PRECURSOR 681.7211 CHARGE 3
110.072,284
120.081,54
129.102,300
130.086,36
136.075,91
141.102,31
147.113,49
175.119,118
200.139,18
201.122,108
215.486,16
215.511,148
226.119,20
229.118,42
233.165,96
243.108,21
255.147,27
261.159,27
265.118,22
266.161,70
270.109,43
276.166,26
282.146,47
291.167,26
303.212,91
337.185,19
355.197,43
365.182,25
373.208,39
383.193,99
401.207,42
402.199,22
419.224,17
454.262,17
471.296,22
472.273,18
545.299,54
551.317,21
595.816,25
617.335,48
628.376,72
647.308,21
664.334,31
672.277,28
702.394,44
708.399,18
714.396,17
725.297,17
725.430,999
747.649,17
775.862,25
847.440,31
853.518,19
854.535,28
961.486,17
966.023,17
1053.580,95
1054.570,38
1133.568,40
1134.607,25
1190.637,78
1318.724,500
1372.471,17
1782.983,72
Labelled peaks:
H immonium 110.072
F immonium 120.081
y1 175.119
internal VE-CO 201.122
internal VE 229.118
a2 233.165
b2 261.159
y4++ 266.161
y2 303.212
b8-NH3++ 454.262
y9-H2O++ 551.317
b10++ 595.816
b5 617.335
y5 628.376
internal PPLEHK 702.394
b12++ 708.399
b6 714.396
y6 725.430
y7 853.518
b9 1053.580
b10 1190.637
b11 1318.724
y15 1782.983
Ranked matches: {"LFEARPPLEHKPPVEKR": "99%"}
Precursor mass error: -0.5 ppm; Intensity explained: 64%; Bonds covered: 10 of 16; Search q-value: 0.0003; Protein: RRM domain-containing protein (LOC100845610, I1I319); Position in protein: 50-66; Stretches of unproven order: L1-F2, E3-R5, P7-E9, V14-E15

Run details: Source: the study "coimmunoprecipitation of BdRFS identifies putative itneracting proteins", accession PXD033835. The sample analysed here came from Brachypodium distachyon. Conditions of this sample: material: leaf; health: healthy; extract: co-immunoprecipitation eluate, in-gel trypsin digest. The peptides come from proteins digested with trypsin. Instrument for these spectra: Q Exactive HF. Note that fragments of known charge are reported as if singly charged.